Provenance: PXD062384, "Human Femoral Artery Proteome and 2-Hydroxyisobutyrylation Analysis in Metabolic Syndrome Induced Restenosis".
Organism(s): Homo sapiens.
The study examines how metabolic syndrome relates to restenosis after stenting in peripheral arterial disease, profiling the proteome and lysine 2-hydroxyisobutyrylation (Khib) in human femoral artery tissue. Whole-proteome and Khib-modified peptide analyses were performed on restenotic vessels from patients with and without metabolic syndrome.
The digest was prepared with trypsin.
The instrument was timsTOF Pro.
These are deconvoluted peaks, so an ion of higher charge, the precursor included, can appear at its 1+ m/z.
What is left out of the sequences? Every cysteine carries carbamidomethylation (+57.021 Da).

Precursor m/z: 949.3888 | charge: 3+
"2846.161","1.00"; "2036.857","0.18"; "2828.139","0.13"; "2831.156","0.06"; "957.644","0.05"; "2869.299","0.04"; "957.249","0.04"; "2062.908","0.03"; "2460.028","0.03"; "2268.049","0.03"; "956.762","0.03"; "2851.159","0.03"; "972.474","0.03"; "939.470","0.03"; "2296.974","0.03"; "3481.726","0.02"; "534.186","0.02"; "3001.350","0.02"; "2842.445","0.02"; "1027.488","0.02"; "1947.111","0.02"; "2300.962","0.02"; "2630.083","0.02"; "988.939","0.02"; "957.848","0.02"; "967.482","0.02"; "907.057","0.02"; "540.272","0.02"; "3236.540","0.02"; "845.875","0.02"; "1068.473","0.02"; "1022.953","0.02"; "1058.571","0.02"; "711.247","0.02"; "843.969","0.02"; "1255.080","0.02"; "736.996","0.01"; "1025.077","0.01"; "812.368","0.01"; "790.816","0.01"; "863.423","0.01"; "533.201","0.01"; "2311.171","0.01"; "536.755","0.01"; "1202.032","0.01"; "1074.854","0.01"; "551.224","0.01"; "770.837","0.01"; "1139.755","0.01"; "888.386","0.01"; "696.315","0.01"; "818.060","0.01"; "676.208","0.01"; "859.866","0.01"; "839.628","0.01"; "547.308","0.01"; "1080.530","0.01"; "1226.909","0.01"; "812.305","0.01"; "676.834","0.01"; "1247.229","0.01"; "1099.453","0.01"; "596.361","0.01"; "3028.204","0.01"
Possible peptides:
1. ESGNYCVPCFEKEFAHYCNFCK, probability 60%
Labelled peaks: 533.201 [b_5-H2O+], 534.186 [b_5-NH3+], 551.224 [y_4-NH3+], 711.247 [b_6+], 1068.473 [y_16++], 1099.453 [y_8+], 2036.857 [y_15+], 2630.083 [y_20+], 2846.161 [precursor+]